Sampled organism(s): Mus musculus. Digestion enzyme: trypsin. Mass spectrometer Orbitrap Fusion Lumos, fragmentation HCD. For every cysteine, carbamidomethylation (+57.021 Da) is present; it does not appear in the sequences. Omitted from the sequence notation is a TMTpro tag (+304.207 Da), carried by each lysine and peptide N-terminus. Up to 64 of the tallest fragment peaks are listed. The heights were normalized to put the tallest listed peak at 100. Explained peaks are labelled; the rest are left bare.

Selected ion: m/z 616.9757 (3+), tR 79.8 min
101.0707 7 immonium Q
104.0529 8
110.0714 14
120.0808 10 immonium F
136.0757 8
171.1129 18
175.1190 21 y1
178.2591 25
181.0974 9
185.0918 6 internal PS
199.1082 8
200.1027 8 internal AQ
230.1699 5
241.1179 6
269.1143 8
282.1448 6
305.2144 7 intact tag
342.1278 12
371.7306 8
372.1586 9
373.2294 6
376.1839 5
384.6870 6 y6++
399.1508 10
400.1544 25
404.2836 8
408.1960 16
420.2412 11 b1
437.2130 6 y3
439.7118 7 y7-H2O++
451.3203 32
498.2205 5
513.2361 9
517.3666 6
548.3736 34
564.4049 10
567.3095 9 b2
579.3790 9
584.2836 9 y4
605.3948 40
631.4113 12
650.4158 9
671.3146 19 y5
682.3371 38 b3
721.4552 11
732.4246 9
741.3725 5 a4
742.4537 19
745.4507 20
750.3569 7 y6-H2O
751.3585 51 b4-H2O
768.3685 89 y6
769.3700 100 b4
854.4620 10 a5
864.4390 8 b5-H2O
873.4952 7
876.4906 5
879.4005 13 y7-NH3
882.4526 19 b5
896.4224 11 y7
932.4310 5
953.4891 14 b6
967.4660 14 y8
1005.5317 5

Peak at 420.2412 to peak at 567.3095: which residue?
Difference 147.0683, in line with phenylalanine (F) (residue mass 147.0684).

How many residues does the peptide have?
Peptide length = 13 residues.

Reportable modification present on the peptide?
No modification to report.

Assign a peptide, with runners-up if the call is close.
DFDSLAQPSFFDR
Estimated probability: 99%

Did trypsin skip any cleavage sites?
Zero missed sites.